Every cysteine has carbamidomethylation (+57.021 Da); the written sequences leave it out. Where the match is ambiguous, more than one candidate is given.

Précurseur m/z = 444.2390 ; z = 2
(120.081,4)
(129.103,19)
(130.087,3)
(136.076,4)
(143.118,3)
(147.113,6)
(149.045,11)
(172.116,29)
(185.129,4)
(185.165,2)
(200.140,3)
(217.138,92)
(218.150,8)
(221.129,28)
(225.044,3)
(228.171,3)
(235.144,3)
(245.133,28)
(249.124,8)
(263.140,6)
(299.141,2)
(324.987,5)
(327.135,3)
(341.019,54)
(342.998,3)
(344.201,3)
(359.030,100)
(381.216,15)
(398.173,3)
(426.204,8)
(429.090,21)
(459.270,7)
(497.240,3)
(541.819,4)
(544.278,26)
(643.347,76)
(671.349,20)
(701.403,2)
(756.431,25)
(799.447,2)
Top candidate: MLVYYAK
Posterior probability: 99%
Mods: none; Calculated mass: 886.4623 Da; Mass error: +1.3 ppm; Intensity explained: 52%; Bonds covered: 6 of 6; Source protein: Ran-binding protein 6 (RANBP6, O60518); Neutral mass: 886.463 Da
Fragment annotation: 147.113 = y1, 218.150 = y2, 381.216 = y3, 544.278 = y4, 643.347 = y5, 756.431 = y6, 245.133 = b2, 344.201 = b3, 129.103 = y1-18, 130.087 = y1-17, 200.140 = y2-18, 217.138 = a2, 235.144 = VY-28 internal, 263.140 = VY internal, 299.141 = YY-28 internal, 327.135 = YY internal, 398.173 = YYA internal, 426.204 = VYY internal, 497.240 = VYYA internal, 136.076 = immonium Y

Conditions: The biological source of the sample is Homo sapiens. Precursors were fragmented using HCD.